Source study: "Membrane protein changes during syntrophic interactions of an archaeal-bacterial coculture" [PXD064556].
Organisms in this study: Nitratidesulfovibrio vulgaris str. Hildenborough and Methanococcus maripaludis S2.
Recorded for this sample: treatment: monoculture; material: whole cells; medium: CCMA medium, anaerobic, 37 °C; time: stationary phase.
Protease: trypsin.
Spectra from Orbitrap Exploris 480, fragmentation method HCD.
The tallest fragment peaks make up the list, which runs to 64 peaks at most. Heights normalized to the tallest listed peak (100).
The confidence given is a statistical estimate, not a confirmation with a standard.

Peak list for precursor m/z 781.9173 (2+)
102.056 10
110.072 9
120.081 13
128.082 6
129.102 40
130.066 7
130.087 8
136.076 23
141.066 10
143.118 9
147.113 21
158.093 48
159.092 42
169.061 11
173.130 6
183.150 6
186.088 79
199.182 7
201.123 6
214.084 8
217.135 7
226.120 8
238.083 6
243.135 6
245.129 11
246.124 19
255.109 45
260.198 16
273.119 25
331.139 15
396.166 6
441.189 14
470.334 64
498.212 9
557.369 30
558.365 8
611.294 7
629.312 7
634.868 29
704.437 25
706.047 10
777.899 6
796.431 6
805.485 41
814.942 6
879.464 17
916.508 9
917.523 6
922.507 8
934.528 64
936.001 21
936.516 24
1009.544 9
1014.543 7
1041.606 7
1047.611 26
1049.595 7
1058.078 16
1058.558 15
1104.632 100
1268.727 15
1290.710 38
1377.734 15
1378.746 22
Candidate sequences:
#1 NASWGLETFSPILK [high, 99%]
Elemental formula: C73H111N17O21; Monoisotopic mass: 1561.8140 Da; Mass error: +3.8 ppm; Matched intensity: 69%; Backbone bonds with an ion: 11 of 13; Species: Methanococcus maripaludis; Observed mass: 1561.820 Da
Assignments:
102.056 10 immonium E
110.072 9 unassigned
120.081 13 immonium F
128.082 6 unassigned
129.102 40 y1-H2O
130.066 7 unassigned
130.087 8 y1-NH3
136.076 23 unassigned
141.066 10 unassigned
143.118 9 unassigned
147.113 21 y1
158.093 48 a2
159.092 42 immonium W
169.061 11 b2-NH3
173.130 6 unassigned
183.150 6 unassigned
186.088 79 b2
199.182 7 unassigned
201.123 6 unassigned
214.084 8 unassigned
217.135 7 unassigned
226.120 8 unassigned
238.083 6 unassigned
243.135 6 internal LE
245.129 11 unassigned
246.124 19 unassigned
255.109 45 b3-H2O
260.198 16 y2
273.119 25 b3
331.139 15 internal SWG
396.166 6 unassigned
441.189 14 b4-H2O
470.334 64 y4
498.212 9 b5-H2O
557.369 30 y5
558.365 8 unassigned
611.294 7 b6-H2O
629.312 7 b6
634.868 29 unassigned
704.437 25 y6
706.047 10 unassigned
777.899 6 unassigned
796.431 6 unassigned
805.485 41 y7
814.942 6 unassigned
879.464 17 unassigned
916.508 9 y8-H2O
917.523 6 unassigned
922.507 8 unassigned
934.528 64 y8
936.001 21 unassigned
936.516 24 unassigned
1009.544 9 unassigned
1014.543 7 unassigned
1041.606 7 unassigned
1047.611 26 y9
1049.595 7 unassigned
1058.078 16 unassigned
1058.558 15 unassigned
1104.632 100 y10
1268.727 15 unassigned
1290.710 38 y11
1377.734 15 y12
1378.746 22 y12 M+1